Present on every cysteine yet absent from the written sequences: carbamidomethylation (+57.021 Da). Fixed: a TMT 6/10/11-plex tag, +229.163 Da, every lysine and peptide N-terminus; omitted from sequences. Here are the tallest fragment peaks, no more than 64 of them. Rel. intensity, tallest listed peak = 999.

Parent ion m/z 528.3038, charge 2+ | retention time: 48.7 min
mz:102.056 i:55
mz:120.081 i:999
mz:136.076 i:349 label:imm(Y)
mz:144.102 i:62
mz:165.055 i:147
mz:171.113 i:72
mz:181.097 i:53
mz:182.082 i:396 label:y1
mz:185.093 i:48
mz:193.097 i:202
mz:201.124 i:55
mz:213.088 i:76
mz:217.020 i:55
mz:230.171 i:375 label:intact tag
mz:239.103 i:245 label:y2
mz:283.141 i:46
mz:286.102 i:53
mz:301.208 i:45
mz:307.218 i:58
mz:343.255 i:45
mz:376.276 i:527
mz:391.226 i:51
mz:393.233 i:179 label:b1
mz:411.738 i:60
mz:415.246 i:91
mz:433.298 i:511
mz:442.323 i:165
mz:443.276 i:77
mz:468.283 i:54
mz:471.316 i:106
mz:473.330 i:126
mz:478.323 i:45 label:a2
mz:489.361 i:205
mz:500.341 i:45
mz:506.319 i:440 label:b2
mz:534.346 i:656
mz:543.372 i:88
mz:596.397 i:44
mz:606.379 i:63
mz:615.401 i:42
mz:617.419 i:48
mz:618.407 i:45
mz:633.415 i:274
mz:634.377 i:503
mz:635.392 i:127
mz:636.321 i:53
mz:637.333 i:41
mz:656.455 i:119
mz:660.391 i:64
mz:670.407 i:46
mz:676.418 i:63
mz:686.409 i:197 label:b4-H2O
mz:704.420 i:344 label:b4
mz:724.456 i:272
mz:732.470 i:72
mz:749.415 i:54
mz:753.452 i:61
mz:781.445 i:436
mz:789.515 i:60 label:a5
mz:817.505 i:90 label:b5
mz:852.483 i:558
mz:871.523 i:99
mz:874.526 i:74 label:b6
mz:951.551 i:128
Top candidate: YLPTLGY
Certainty: probable
Modifications: only the fixed ones
Formula: C49[13C]4H79N8[15N]O13
Calculated monoisotopic mass: 1054.5902 Da
Source protein: Tyrosine--tRNA ligase, cytoplasmic (Yars1, Q4KM49)
Species: Rattus norvegicus
Neutral mass: 1054.593 Da
Cleavage: one end was not made by the enzyme

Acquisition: Taxon: Rattus norvegicus. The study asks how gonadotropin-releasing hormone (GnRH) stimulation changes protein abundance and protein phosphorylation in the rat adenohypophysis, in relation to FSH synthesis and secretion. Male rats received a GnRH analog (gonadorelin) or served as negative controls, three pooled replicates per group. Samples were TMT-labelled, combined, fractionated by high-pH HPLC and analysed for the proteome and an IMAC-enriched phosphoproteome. Conditions of this sample: material: adenohypophysis; multiplexed conditions: negative control and GnRH (gonadorelin) treated. Digest: trypsin. The spectra come from Q Exactive HF, and fragmentation was by HCD.